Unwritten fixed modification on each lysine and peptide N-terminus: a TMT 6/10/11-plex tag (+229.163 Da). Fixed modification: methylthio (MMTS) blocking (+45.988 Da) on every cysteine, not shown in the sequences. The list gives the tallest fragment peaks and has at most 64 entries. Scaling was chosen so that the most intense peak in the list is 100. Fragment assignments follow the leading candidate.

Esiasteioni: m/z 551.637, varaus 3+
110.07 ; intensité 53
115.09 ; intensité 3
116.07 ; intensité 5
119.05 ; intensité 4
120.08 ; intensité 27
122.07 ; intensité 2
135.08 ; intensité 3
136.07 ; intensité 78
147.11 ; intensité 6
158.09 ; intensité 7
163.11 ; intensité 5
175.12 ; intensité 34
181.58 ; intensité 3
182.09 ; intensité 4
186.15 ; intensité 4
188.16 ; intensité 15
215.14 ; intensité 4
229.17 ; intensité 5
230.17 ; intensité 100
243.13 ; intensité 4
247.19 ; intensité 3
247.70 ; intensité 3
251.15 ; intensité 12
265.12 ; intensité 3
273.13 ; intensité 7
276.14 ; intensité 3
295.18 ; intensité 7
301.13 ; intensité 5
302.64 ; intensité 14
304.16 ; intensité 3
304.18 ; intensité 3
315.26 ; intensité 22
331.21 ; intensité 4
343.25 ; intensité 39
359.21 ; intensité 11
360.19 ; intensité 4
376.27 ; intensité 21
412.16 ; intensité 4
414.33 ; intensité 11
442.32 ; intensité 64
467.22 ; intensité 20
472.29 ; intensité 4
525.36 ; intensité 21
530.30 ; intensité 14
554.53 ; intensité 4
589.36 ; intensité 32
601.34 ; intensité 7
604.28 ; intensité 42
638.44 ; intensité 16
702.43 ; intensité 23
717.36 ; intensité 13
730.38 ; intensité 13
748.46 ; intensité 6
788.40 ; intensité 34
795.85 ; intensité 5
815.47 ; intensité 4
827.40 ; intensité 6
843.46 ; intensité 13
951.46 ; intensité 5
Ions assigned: 175.12 (y1+), 304.16 (y2+), 467.22 (y3+), 604.28 (y4+), 302.64 (y4++), 717.36 (y5+), 788.40 (y6+), 951.46 (y7+), 343.25 (b1+), 442.32 (b2+), 589.36 (b3+), 702.43 (b4+), 158.09 (y1-NH3+), 525.36 (b3-CH4SO+), 638.44 (b4-CH4SO+), 315.26 (a1+), 414.33 (a2+), 530.30 (precursor-CH4SO+++), 251.15 (internal LH), 273.13 (internal HY-CO), 301.13 (internal HY), 360.19 (internal VM[+15.9949]L), 110.07 (immonium H), 136.07 (immonium Y), 230.17 (cleaved tag)
Putative peptide: LVM[+15.9949]LYALHYER (prob. 99%)
Modifications: oxidation on M3 | Calculated mass: 1651.8959 Da | Explained intensity: 76%

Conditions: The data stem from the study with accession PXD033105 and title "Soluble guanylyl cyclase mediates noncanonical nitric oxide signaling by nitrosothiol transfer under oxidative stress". Species in the dataset: Mus musculus and Rattus norvegicus. Enzymatic digestion was performed using trypsin. Acquisition was done on Q Exactive HF.